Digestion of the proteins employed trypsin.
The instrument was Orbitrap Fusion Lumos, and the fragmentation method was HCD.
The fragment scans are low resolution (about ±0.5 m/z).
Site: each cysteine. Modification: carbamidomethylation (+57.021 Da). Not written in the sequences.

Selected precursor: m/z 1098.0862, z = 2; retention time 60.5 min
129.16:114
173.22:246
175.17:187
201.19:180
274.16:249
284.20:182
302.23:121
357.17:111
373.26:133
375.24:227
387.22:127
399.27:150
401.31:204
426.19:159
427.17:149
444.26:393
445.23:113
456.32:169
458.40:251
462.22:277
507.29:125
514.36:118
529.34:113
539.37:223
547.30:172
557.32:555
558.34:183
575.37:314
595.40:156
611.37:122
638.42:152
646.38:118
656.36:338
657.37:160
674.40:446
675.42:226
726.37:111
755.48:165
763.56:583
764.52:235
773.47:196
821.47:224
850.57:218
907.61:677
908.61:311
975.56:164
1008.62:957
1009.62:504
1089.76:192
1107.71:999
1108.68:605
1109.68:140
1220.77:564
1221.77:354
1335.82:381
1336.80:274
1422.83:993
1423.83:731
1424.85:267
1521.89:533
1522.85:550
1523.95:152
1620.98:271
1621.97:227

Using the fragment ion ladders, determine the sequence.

With a charge of 2+, the precursor at m/z 1098.0862 amounts to 2194.158 Da as a neutral molecule.

The y series goes from the C-terminus, and its starting value is water plus a proton (19.018):
y1 175.17: +156.15 = R
y3 401.31: +226.14 = tentatively E + P, or L/I + L/I, order unknown
y4 458.40: +57.09 = G
y5 595.40: +137.00 = H
y7 763.56: +168.16 = tentatively A + P, order unknown
y8 850.57: +87.01 = S
y9 907.61: +57.04 = G
y10 1008.62: +101.01 = T
y11 1107.71: +99.09 = V
y12 1220.77: +113.06 = L/I
y13 1335.82: +115.05 = D
y14 1422.83: +87.01 = S
y15 1521.89: +99.06 = V
y16 1620.98: +99.09 = V
Spacing between the final y ion and MH+: 574.19 = an unassigned stretch

Take a proton (1.007) as the start and read the b series from the N-terminus:
b 274.16: +273.15 = tentatively C(+57.02) + L/I, or S + W, order unknown
b 375.24: +101.08 = T
b 462.22: +86.98 = S
b 575.37: +113.15 = L/I
b 674.40: +99.03 = V
b 773.47: +99.07 = V
b 975.56: +202.09 = tentatively A + M, or D + S, or T + T, order unknown

Reading, N- to C-terminus: <gap 273.15>TSLVVSDLVTGS<gap 168.16>HG<gap 226.14>R (unresolved stretches are given as masses). Leu and Ile weigh the same, so both are written L.

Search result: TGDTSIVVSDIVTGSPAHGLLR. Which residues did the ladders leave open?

- TGD: calculated 273.096, observed 273.15
- PA: calculated 168.090, observed 168.16
- LL: calculated 226.168, observed 226.14
The whole peptide comes to 2194.159 Da, against 2194.158 measured.

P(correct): 99%
Peak annotations:
175.17  y1
274.16  b3
357.17  b4-H2O
375.24  b4
401.31  y3
444.26  b5-H2O
445.23  b5-H2O isotope
458.40  y4
462.22  b5
547.30  a6
557.32  b6-H2O
558.34  b6-H2O isotope
575.37  b6
595.40  y5
646.38  a7
656.36  b7-H2O
657.37  b7-H2O isotope
674.40  b7
675.42  b7 isotope
755.48  b8-H2O
763.56  y7
764.52  y7 isotope
773.47  b8
850.57  y8
907.61  y9
908.61  y9 isotope
975.56  b10
1008.62  y10
1009.62  y10 isotope
1107.71  y11
1108.68  y11 isotope
1220.77  y12
1221.77  y12 isotope
1335.82  y13
1336.80  y13 isotope
1422.83  y14
1423.83  y14 isotope
1521.89  y15
1522.85  y15 isotope
1620.98  y16
1621.97  y16 isotope